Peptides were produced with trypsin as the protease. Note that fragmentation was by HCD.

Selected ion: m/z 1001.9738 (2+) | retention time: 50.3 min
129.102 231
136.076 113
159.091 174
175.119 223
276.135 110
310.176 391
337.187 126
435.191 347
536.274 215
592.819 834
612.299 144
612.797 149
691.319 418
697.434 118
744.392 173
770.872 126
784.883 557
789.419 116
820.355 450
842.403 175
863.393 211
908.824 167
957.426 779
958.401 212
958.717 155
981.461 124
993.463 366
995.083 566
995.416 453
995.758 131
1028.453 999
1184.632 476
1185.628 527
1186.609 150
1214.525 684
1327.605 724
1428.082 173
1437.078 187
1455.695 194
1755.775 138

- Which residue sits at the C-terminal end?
  R, arginine.

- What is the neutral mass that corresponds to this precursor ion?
  That works out to 2001.933 Da: (m/z − 1.00728) × 2.

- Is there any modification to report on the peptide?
  No, none.

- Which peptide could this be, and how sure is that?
  YGVDLQLWAHEHSYER
Match confidence: very high, 99%

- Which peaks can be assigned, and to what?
  1028.453 y8 | 957.426 y7 | 1327.605 y10 | 1214.525 y9 | 784.883 y12(2+) | 820.355 y6 | 691.319 y5 | 993.463 p-NH3(2+) | 435.191 b4 | 175.119 y1 | 1455.695 y11 | 842.403 y13(2+) | 159.091 W immonium | 789.419 b7 | 136.076 Y immonium

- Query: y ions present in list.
  y1, y5, y6, y7, y8, y9, y10, y11, y12 and y13.

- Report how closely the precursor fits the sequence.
  The m/z calculates to 1001.9739, so the error is -0.1 ppm.

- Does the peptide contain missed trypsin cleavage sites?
  None were missed.

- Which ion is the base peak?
  The m/z 1028.453 peak is y8, meaning the last 8 residues (AHEHSYER), charge 1+.